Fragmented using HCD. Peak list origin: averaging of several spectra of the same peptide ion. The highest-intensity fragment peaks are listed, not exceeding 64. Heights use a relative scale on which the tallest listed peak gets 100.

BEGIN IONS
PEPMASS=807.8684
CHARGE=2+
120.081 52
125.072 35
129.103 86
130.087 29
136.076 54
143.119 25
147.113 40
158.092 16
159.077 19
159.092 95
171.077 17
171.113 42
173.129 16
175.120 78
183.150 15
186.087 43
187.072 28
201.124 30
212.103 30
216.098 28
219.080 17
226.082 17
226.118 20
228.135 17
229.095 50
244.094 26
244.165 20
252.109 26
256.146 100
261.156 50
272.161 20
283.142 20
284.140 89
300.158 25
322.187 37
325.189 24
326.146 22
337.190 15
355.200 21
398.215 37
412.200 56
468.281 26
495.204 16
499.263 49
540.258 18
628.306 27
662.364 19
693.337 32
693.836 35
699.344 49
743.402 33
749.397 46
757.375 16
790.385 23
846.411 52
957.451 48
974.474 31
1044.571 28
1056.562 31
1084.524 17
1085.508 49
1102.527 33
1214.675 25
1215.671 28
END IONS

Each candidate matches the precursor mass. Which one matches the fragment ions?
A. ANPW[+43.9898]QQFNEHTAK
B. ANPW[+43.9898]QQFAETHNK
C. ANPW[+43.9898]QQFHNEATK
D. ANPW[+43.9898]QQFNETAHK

(B)
b and y ions matched: 7 for A, 11 for B, 7 for C and 8 for D.

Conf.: 0.99
Explained peaks: imm(F) 120.08, y1-H2O 129.10, y1-NH3 130.09, y1 147.11, a2 158.09, imm(W) 159.09, b2 186.09, y2 261.16, b3 283.14, y3 398.22, b4-H2O 495.20, y4 499.26, y5 628.31, y6 699.34, y7 846.41, y8-NH3 957.45, y8 974.47, y9-H2O 1084.52, y9-NH3 1085.51, y9 1102.53